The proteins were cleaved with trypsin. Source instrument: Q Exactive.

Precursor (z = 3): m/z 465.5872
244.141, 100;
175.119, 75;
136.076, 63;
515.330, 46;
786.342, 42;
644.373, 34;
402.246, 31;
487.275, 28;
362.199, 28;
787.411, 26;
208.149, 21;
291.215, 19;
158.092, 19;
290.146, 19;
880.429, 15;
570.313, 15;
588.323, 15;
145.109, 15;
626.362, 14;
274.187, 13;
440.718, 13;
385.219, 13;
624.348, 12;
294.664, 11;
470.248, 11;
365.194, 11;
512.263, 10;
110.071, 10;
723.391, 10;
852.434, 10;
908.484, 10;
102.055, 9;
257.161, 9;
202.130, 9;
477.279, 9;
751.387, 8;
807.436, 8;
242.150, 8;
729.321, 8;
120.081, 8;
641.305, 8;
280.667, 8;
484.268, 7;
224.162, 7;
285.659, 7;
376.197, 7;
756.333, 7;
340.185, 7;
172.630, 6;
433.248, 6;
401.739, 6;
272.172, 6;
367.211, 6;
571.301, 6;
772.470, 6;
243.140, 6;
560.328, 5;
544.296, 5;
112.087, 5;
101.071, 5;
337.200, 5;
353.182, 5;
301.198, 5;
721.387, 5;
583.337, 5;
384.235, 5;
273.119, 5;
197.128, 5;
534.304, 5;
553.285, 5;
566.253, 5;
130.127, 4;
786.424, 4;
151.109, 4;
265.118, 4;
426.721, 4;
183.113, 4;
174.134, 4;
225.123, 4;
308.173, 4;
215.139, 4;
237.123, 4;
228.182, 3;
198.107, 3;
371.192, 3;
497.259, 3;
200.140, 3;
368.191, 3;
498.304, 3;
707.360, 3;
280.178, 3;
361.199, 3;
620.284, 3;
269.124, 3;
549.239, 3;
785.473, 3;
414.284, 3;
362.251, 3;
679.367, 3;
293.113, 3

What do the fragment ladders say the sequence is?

Precursor: m/z 465.5872; charge: 3+; neutral mass: 1393.740 Da.

y series | from C-terminus | start H2O + H+ (19.018):
y1 175.119: +156.101 = R
y2 274.187: +99.068 = V
y3 402.246: +128.059 = Q
y4 515.330: +113.084 = L/I
y5 644.373: +129.043 = E
y6 807.436: +163.063 = Y
y7 908.484: +101.048 = T
The gap from the last y ion to the whole peptide (MH+) is 486.26, which corresponds to a gap that could be R + W, after taking off the terminal +144.10

The b ladder begins at 1.007 (a proton) and is read from the N-terminus:
b? 487.275: +486.268 = a gap that could be R + W, after taking off the terminal +144.10
b? 588.323: +101.048 = T
b? 751.387: +163.064 = Y
b? 880.429: +129.042 = E

These singly charged ions give only part of the sequence: (486.268 Da)TYELQVR. L stands for leucine or isoleucine, which have the same mass.

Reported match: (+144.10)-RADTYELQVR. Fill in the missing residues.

Gap 486.268 -> (+144.10)-RAD (486.267)
Whole peptide: calculated 1393.744 Da, measured 1393.740.

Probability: 99%
What each peak is: 101.071 -> Q immonium, 102.055 -> E immonium, 112.087 -> R-NH3 immonium, 136.076 -> Y immonium, 145.109 -> intact tag, 151.109 -> b1++, 158.092 -> y1-NH3, 175.119 -> y1, 237.123 -> internal-TY-CO, 242.150 -> internal-LQ, 244.141 -> b3++, 257.161 -> y2-NH3, 265.118 -> internal-TY, 274.187 -> y2, 285.659 -> b4-H2O++, 293.113 -> internal-YE, 294.664 -> b4++, 353.182 -> internal-ELQ-H2O, 371.192 -> internal-ELQ, 376.197 -> b5++, 384.235 -> y3-H2O, 385.219 -> y3-NH3, 402.246 -> y3, 440.718 -> b6++, 470.248 -> b3-NH3, 487.275 -> b3, 497.259 -> b7++, 498.304 -> y4-NH3, 512.263 -> y8++, 515.330 -> y4, 560.328 -> a4, 570.313 -> b4-H2O, 571.301 -> b4-NH3, 588.323 -> b4, 626.362 -> y5-H2O, 644.373 -> y5, 723.391 -> a5, 751.387 -> b5, 807.436 -> y6, 852.434 -> a6, 880.429 -> b6, 908.484 -> y7